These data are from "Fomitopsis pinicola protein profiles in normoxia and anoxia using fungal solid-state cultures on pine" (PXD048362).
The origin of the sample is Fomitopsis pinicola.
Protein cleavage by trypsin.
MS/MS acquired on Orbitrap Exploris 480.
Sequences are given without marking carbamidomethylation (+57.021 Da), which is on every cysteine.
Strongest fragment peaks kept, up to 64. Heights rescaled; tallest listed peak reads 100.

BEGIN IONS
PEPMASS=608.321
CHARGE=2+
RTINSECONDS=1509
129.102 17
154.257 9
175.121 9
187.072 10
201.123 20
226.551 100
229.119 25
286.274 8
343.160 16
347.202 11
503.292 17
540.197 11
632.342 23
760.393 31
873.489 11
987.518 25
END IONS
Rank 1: VENLQEGVTAR
Estimated confidence: very high
Close rivals: none
Modified residues: none
Elemental formula: C50H86N16O19
Theoretical neutral mass: 1214.6255 Da
Bonds covered: 7 of 10
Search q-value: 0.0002
Neutral mass: 1214.627 Da
Residues whose order the peaks leave open: V1-E2, G7-V8, T9-A10
Peak labels: 175.12 is y1, 187.07 is internal EG, 201.12 is a2, 229.12 is b2, 343.16 is b3, 347.20 is y3, 503.29 is y5, 632.34 is y6, 760.39 is y7, 873.49 is y8, 987.52 is y9